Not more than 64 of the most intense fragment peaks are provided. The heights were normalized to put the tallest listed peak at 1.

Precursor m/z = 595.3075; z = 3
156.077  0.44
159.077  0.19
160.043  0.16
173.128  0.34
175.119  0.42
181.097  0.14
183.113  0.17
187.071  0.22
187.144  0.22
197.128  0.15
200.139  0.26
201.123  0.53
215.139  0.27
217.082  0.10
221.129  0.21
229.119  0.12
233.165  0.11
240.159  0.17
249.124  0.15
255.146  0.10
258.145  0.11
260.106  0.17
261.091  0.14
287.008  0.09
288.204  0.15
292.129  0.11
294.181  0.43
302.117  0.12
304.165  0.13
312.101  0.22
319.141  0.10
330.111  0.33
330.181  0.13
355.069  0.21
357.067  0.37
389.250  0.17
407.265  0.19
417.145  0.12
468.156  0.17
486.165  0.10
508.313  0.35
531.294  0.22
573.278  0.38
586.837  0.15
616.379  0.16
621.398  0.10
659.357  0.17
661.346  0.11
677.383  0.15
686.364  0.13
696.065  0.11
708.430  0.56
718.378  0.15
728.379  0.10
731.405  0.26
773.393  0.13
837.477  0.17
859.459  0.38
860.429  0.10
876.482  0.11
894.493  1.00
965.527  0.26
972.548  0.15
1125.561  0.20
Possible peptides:
#1 AKSLMQC(+57.02)AGESITLFK: 0.99
Modified residues: carbamidomethylation on C7
Molecular formula: C77H130N20O24S2
Error: -0.1 ppm
Share of listed intensity explained: 32%
Protein: Serine-protein kinase ATM (ATM, Q13315)
Species: Homo sapiens
Neutral mass: 1782.901 Da
Residues whose order the peaks leave open: A1-K2, S3-M5, F15-K16
What each peak is: 294.18 y2+ +FK, 407.27 y3+ +L, 508.31 y4+ +T, 621.40 y5+ +I, 708.43 y6+ +S, 837.48 y7+ +E, 894.49 y8+ +G, 965.53 y9+ +A, 1125.56 y10+ +C(+57.02), 200.14 b2+ +AK, 531.29 b5+ +SLM, 659.36 b6+ +Q, 330.18 b6++, 876.48 y8-H2O+, 183.11 b2-NH3+

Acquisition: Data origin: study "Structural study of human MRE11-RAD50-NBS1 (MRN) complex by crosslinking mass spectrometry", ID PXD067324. Taxonomy: Homo sapiens. Recorded for this sample: material: purified recombinant MRN complex with ATM and DNA; strain: Expi293F (expression host); treatment: BS3 crosslinking with 80 bp dsDNA, ATP and ATM; extract: in-gel trypsin digest. Protein cleavage by trypsin. The spectra were recorded on Orbitrap Exploris 480. Fragments with a clear isotope pattern were recalculated as singly charged ions.